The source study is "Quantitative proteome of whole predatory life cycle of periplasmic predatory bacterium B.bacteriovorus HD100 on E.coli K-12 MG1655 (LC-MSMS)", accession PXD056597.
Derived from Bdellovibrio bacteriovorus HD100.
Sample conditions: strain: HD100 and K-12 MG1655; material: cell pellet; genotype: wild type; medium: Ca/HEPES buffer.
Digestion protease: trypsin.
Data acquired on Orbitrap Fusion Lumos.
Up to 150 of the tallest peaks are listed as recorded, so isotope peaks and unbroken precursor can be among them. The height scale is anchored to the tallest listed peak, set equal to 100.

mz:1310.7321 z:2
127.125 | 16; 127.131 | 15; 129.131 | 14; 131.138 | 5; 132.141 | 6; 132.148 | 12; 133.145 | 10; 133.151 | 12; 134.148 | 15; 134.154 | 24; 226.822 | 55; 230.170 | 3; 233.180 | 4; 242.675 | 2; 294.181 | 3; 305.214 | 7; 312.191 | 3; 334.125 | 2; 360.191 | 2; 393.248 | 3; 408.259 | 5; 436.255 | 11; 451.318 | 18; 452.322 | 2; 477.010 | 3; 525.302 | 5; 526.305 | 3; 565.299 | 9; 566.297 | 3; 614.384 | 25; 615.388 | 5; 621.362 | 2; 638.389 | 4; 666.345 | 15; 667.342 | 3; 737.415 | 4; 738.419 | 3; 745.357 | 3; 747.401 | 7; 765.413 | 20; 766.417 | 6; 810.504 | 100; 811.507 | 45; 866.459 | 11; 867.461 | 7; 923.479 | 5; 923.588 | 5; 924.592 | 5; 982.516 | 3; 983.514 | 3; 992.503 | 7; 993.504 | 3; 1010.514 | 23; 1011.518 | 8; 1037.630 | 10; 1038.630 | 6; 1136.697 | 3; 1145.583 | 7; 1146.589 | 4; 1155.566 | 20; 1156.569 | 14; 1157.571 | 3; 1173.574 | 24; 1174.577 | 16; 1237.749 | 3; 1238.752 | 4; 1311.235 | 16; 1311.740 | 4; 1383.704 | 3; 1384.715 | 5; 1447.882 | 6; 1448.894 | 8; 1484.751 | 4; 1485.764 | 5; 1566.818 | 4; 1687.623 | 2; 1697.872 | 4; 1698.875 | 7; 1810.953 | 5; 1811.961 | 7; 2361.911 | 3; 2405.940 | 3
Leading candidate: (tmtpro)-METVTGSYPLTVNIPVYK(tmtpro)
ID confidence: high, 99%
Chemical formula: C108[13C]14H196N22[15N]4O34S; Calculated mass: 2619.4479 Da; Mass error: +0.7 ppm; Explained intensity: 85%; Bonds covered: 15 of 17; Source protein: Uncharacterized protein (Bd2778, Q6MJJ9); Position in protein: 140-157
Peaks accounted for: 127.125 is tag reporter, 127.131 is tag reporter, 129.131 is tag reporter, 131.138 is tag reporter, 132.141 is tag reporter, 132.148 is tag reporter, 133.145 is tag reporter, 133.151 is tag reporter, 134.148 is tag reporter, 134.154 is tag reporter, 294.181 is int(PLT-18), 305.214 is cleaved tag, 312.191 is int(PLT), 360.191 is int(PVY), 408.259 is a1, 436.255 is b1, 451.318 is y1, 452.322 is y1 isotope, 525.302 is int(PLTVN), 526.305 is int(PLTVN) isotope, 565.299 is b2, 566.297 is b2 isotope, 614.384 is y2, 615.388 is y2 isotope, 638.389 is int(PLTVNI), 666.345 is b3, 667.342 is b3 isotope, 737.415 is a4, 738.419 is a4 isotope, 747.401 is b4-18, 765.413 is b4, 766.417 is b4 isotope, 810.504 is y4, 811.507 is y4 isotope, 866.459 is b5, 867.461 is b5 isotope, 923.479 is b6, 923.588 is y5, 924.592 is y5 isotope, 982.516 is a7, 983.514 is a7 isotope, 992.503 is b7-18, 993.504 is b7-18 isotope, 1010.514 is b7, 1011.518 is b7 isotope, 1037.630 is y6, 1038.630 is y6 isotope, 1136.697 is y7, 1145.583 is a8, 1146.589 is a8 isotope, 1155.566 is b8-18, 1156.569 is b8-18 isotope, 1157.571 is b8-18 2nd isotope, 1173.574 is b8, 1174.577 is b8 isotope, 1237.749 is y8, 1238.752 is y8 isotope, 1383.704 is b10, 1384.715 is b10 isotope, 1447.882 is y10, 1448.894 is y10 isotope, 1484.751 is b11, 1485.764 is b11 isotope, 1697.872 is b13, 1810.953 is b14, 1811.961 is b14 isotope